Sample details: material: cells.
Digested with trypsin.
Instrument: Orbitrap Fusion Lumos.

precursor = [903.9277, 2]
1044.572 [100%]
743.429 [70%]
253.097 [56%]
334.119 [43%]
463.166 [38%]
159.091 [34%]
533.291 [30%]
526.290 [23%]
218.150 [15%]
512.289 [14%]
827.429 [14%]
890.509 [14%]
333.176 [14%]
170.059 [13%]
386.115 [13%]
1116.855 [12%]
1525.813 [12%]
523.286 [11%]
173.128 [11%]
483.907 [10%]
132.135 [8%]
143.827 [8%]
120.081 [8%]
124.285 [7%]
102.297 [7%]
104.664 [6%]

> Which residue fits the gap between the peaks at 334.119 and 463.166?
gap=129.047; residue=glutamate (E); residue mass=129.043

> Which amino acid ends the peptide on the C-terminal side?
Lysine, K.

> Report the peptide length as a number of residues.
Peptide length = 15 residues.

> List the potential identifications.
WM[+15.9949]EWNPGFPLSIDAK
Assignment confidence: 0.99
Competing matches: -

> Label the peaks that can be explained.
- 218.150: y2+
- 333.176: y3+
- 533.291: y5+
- 743.429: y7+
- 890.509: y8+
- 1044.572: y10+
- 334.119: b2+
- 463.166: b3+
- 512.289: internal-PGFPL
- 526.290: internal-PLSID
- 120.081: Imm-F
- 159.091: Imm-W

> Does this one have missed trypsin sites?
There are none.

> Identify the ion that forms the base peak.
What appears at m/z 1044.572 is y10+, namely the last 10 residues (PGFPLSIDAK), charge 1+.

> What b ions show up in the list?
b2 and b3.